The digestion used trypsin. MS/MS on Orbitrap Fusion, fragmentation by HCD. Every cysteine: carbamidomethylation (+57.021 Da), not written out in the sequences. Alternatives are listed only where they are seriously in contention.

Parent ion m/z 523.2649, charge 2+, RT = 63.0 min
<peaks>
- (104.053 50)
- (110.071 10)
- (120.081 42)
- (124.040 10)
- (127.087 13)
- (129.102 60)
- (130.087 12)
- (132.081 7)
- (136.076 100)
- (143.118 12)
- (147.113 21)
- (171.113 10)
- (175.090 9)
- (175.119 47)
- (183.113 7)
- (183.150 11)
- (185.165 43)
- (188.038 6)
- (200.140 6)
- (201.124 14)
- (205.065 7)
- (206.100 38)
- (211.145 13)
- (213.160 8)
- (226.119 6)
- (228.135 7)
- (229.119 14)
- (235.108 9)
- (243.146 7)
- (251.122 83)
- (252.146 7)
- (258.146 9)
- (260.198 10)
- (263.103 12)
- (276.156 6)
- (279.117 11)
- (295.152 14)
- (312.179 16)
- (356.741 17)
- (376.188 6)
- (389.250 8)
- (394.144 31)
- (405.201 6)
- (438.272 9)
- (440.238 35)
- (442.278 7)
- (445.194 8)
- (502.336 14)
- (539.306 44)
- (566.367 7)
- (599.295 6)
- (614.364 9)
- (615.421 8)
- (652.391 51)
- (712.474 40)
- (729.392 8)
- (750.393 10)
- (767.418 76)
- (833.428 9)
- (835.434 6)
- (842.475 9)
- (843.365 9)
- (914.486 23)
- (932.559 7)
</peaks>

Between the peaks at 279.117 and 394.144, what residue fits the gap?
For a gap of 115.027, the match is aspartate (D), with residue mass 115.027.

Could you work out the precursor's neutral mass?
1044.515 Da, calculated as (m/z − 1.00728) × 2.

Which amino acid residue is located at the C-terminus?
Arginine, written R.

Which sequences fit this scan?
1) MFDLVQHR (prob. 99%)

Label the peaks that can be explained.
104.053 -> imm(M), 110.071 -> imm(H), 120.081 -> imm(F), 175.119 -> y1, 185.165 -> internal-LV-28, 200.140 -> internal-VQ-28, 201.124 -> internal-DL-28, 213.160 -> internal-LV, 228.135 -> internal-VQ, 229.119 -> internal-DL, 235.108 -> internal-FD-28, 251.122 -> a2, 263.103 -> internal-FD, 279.117 -> b2, 295.152 -> y2-17, 312.179 -> y2, 376.188 -> internal-FDL, 394.144 -> b3, 440.238 -> y3, 539.306 -> y4, 652.391 -> y5, 750.393 -> y6-17, 767.418 -> y6, 914.486 -> y7

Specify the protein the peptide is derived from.
Na+/H+ antiporter NhaC (HMPREF3221_01453, A0A133NTC9), residues 1 to 8 (shared; other genes: 1).